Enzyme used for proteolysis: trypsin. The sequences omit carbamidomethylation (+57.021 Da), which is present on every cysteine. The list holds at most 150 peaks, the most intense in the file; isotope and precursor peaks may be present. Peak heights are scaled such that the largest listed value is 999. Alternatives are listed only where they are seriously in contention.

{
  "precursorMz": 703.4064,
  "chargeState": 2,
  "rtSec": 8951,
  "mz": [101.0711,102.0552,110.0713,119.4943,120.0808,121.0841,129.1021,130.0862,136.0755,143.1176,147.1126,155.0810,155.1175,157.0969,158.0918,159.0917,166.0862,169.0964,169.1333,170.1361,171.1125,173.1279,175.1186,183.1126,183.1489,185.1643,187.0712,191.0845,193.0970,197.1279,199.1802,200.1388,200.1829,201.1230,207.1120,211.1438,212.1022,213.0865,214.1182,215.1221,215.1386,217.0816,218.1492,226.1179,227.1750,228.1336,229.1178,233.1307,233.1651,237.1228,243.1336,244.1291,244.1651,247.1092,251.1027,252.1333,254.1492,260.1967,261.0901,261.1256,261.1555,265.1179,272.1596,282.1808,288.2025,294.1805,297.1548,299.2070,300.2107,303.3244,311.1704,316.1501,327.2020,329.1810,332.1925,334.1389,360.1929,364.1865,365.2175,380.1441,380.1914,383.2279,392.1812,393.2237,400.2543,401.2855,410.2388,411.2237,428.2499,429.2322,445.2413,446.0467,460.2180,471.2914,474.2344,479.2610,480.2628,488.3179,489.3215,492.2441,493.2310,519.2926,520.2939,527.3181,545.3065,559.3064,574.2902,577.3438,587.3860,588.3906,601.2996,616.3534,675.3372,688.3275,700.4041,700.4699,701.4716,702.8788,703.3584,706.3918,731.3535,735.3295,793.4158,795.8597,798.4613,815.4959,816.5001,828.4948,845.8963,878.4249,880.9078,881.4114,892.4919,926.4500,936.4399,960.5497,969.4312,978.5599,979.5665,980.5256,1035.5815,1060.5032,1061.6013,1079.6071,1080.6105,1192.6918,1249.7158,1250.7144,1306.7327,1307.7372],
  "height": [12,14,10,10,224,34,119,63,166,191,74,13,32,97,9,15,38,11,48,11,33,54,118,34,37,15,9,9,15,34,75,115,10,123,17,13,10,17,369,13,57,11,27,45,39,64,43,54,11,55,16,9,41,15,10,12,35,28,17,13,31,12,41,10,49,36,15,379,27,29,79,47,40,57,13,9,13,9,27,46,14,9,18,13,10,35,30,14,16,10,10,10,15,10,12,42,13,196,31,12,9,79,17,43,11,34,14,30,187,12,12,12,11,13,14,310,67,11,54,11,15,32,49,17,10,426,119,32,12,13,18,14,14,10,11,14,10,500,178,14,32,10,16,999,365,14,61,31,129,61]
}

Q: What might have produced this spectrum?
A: {"VGGITYDLVSLLR": 0.99}

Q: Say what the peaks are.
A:
a2 129.1021
imm(Y) 136.0755
internal GI-CO 143.1176
b2 157.0969
y1-NH3 158.0918
internal GI 171.1125
internal SL-CO 173.1279
y1 175.1186
internal SL-H2O 183.1126
internal IT-H2O 197.1279
internal LL-CO 199.1802
internal LL-CO isotope 200.1829
internal SL 201.1230
b3 214.1182
b3 isotope 215.1221
internal IT 215.1386
internal LL 227.1750
internal GGI 228.1336
internal DL 229.1178
internal TY-CO 237.1228
internal TY-H2O 247.1092
internal GIT-H2O 254.1492
internal TY 265.1179
internal GIT 272.1596
y2 288.2025
a4 299.2070
a4 isotope 300.2107
b4 327.2020
internal GGIT 329.1810
internal TYD 380.1441
internal YDL 392.1812
a5 400.2543
y3 401.2855
b5-H2O 410.2388
b5 428.2499
y4-NH3 471.2914
y4 488.3179
y4 isotope 489.3215
internal ITYD 493.2310
y5 587.3860
y5 isotope 588.3906
y11-H2O^2+ 616.3534
b7-H2O 688.3275
y6 700.4699
y6 isotope 701.4716
y7 815.4959
y7 isotope 816.5001
y8-H2O 960.5497
y8 978.5599
y8 isotope 979.5665
y9-H2O 1061.6013
y9 1079.6071
y9 isotope 1080.6105
y10 1192.6918
y11 1249.7158
y11 isotope 1250.7144
y12 1306.7327
y12 isotope 1307.7372

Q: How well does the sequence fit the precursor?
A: The error is +0.4 ppm, given a calculated m/z of 703.4061.

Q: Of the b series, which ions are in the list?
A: b2, b3, b4 and b5.